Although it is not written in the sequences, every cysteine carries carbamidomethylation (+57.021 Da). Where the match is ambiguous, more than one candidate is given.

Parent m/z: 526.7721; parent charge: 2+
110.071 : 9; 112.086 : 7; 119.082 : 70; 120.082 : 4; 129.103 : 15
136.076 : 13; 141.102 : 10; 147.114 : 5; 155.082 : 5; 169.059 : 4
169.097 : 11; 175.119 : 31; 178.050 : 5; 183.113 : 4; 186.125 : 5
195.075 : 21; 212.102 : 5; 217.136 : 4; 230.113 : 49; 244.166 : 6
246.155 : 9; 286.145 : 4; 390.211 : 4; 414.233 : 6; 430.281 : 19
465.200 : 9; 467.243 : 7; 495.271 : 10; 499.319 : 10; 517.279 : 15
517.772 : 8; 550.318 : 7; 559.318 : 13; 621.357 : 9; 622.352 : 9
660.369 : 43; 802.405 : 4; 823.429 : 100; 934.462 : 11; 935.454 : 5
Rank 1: TQYTEAIAR
Probability correct: 99%
PTMs: none
Molecular formula: C45H73N13O16
Matched intensity: 55%
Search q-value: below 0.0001
Source protein: Anthranilate/para-aminobenzoate synthase component I (pabB, Q1LJ83)
Species: Cupriavidus metallidurans
Order taken from the database: T1-Q2, A6-I7
Peaks accounted for: 112.086: imm R-NH3 | 136.076: imm Y | 175.119: y1 | 212.102: b2-H2O | 230.113: b2 | 246.155: y2 | 430.281: y4 | 465.200: YTEA internal | 467.243: y8-H2O 2+ | 517.772: prec-H2O 2+ | 559.318: y5 | 660.369: y6 | 823.429: y7 | 934.462: y8-NH3

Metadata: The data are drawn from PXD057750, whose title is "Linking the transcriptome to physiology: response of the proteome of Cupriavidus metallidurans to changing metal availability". Sample: Cupriavidus metallidurans CH34. The peptides come from proteins digested with trypsin. The peptide ions were fragmented by HCD; the mass spectrometer was Orbitrap Exploris 480.